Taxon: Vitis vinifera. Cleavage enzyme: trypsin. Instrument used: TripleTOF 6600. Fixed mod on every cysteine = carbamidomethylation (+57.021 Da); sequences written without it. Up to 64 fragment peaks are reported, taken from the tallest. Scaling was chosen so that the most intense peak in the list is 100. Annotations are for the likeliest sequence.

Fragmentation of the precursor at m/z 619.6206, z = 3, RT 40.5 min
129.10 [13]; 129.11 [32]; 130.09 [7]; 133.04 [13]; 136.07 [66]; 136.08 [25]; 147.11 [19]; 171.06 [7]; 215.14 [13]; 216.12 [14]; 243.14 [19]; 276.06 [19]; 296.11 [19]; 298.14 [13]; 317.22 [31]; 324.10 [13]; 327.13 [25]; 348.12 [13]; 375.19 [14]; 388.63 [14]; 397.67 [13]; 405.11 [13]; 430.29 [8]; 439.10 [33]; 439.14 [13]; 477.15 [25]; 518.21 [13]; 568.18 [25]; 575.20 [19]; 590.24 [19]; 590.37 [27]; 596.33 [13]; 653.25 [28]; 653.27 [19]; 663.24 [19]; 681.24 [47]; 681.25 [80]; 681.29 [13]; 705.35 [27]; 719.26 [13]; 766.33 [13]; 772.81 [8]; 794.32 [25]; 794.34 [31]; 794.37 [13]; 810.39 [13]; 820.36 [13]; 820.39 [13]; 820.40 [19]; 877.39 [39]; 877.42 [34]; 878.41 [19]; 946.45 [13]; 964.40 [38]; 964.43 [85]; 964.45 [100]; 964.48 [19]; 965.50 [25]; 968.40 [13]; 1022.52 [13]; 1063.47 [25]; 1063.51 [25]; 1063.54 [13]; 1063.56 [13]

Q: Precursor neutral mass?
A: With 1.00728 as the proton mass, (m/z − 1.00728) × 3 = 1855.840 Da.

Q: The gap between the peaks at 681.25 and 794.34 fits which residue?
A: The gap amounts to 113.09; the matching residue is leucine or isoleucine (L/I) at residue mass 113.08.

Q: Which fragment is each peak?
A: 147.11 is y1+ | 317.22 is y3+ | 430.29 is y4+ | 705.35 is y6+ | 820.39 is y7+ | 877.42 is y8+ | 964.45 is y9+ | 1063.51 is y10+ | 243.14 is b2+ | 518.21 is b4+ | 681.25 is b5+ | 794.34 is b6+ | 129.10 is y1-H2O+ | 130.09 is y1-NH3+ | 946.45 is y9-H2O+ | 663.24 is b5-H2O+ | 215.14 is a2+ | 653.25 is a5+ | 405.11 is int. EDC | 568.18 is int. EDCY | 133.04 is imm C(cam) | 878.41 is y8+ 13C

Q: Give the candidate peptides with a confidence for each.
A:
1) IEDCYIVSGDDCIAVK, 99%

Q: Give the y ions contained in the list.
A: y1, y3, y4, y6, y7, y8, y9 and y10.